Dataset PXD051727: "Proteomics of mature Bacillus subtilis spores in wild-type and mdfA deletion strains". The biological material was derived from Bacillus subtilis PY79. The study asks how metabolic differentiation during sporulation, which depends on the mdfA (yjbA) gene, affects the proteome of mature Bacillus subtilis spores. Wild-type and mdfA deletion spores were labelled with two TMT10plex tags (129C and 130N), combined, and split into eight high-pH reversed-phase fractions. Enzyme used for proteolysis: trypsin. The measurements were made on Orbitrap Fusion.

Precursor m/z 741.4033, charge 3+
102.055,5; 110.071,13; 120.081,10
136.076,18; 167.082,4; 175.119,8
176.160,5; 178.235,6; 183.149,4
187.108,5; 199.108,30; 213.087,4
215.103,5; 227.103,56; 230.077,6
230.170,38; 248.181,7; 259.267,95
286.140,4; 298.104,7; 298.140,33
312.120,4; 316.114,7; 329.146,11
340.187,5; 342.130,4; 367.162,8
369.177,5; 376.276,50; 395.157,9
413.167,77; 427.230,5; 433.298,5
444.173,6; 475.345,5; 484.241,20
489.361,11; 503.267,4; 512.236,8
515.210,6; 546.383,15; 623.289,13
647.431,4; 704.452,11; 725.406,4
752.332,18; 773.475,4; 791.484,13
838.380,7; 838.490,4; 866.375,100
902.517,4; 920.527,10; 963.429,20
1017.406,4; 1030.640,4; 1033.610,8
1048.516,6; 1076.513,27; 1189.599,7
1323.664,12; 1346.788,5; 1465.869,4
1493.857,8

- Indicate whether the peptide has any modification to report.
  Yes, the peptide carries a TMT 6/10/11-plex tag on the N-terminus and a TMT 6/10/11-plex tag on K16.

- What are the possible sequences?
  (tmt)-DYDENPLIIESGTGIK(tmt)
P(correct): 99%

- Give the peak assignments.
  102.055 imm. E
136.076 imm. Y
230.170 whole tag
376.276 y1
489.361 y2
546.383 y3
623.289 b3
647.431 y4
704.452 y5
752.332 b4
773.475 y6-H2O
791.484 y6
838.380 a5
866.375 b5
902.517 y7-H2O
920.527 y7
963.429 b6
1033.610 y8
1048.516 a7
1076.513 b7
1189.599 b8

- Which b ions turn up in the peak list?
  b3, b4, b5, b6, b7 and b8.

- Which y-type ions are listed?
  y1, y2, y3, y4, y5, y6, y7 and y8.

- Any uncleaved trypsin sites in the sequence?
  No.

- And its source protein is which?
  L-Lysine--8-amino-7-oxononanoate transaminase (bioK, P53555), residues 22 to 37.